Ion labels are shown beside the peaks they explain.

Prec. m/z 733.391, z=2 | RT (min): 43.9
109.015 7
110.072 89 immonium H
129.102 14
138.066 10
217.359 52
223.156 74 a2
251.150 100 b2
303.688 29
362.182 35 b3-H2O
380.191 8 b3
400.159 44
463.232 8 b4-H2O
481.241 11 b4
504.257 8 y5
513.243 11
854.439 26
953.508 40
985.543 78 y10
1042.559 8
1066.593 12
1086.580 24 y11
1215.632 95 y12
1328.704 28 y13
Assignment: HLETPTGLLSGGQR (0.90)
PTMs: none | Cleavages seen: 5 of 13 | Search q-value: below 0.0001 | Residues whose order the peaks leave open: P5-L9, S10-R14

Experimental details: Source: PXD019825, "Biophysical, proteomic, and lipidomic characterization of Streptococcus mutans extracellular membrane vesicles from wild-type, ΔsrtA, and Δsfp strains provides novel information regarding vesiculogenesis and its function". Sample origin: Streptococcus mutans serotype C. The sample: material: cytoplasmic membrane; medium: Terleckyj defined medium; genotype: wild type. Proteolysis was carried out with trypsin. These spectra were measured on Q Exactive HF.